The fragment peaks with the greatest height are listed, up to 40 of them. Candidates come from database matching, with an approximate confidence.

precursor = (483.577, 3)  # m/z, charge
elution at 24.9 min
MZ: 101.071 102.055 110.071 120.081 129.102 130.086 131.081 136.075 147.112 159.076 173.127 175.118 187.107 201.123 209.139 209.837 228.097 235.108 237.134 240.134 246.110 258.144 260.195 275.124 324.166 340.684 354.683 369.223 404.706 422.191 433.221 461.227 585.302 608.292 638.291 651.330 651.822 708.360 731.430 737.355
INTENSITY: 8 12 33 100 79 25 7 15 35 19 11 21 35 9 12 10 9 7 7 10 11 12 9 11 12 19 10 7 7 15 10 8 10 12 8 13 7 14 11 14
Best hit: FDQQKHEIFEK
Assignment confidence: high, 90%
Modifications: none; Elemental formula: C66H97N17O20; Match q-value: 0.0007
Marked peaks:
101.071: immonium Q
102.055: immonium E
110.071: immonium H
120.081: immonium F
129.102: y1-H2O
130.086: y1-NH3
147.112: y1
235.108: a2
258.144: y2-H2O
324.166: b5^2
585.302: y9-NH3^2
651.330: y10^2
651.822: b10^2

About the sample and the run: Protein cleavage by trypsin. The instrument used was Q Exactive HF.